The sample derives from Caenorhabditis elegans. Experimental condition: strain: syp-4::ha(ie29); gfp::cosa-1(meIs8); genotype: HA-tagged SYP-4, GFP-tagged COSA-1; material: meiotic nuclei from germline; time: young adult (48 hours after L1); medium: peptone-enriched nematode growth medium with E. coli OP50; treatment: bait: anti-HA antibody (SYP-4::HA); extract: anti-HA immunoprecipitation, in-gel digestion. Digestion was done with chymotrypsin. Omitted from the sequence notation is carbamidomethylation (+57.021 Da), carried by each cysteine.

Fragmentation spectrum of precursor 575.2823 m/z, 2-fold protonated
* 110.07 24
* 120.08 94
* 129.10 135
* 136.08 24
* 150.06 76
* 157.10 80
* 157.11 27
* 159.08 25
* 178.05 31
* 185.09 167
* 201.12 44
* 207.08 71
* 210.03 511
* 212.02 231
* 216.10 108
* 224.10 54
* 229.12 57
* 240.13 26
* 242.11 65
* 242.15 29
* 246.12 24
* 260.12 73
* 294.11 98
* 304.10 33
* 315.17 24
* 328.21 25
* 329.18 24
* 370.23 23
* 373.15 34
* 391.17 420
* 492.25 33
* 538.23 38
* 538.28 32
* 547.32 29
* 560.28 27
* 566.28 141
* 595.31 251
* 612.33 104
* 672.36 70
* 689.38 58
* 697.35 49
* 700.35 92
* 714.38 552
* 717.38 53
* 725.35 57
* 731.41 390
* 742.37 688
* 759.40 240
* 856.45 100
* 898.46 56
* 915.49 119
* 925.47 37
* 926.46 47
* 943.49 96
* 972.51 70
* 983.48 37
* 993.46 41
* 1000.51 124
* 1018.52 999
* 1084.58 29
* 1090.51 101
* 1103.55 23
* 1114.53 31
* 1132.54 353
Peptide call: RGRGGAGFPSGM [99%]
Mods: none; Molecular formula: C47H76N18O14S; Explained intensity: 45%; Order taken from the database: G2-R3, G4-G7
Fragment annotation:
120.08: imm. F
150.06: y1
207.08: y2
224.10: PSG-H2O internal
242.11: PSG internal
294.11: y3
370.23: b3
373.15: y4-H2O
391.17: y4
492.25: b11-NH3(2+)
538.23: y5
538.28: b6-NH3
566.28: p-H2O(2+)
595.31: b7-NH3
612.33: b7
731.41: a8
742.37: b8-NH3
759.40: b8
856.45: b9
915.49: a10
925.47: b10-H2O
926.46: b10-NH3
943.49: b10
972.51: a11
983.48: b11-NH3
993.46: y11
1000.51: b11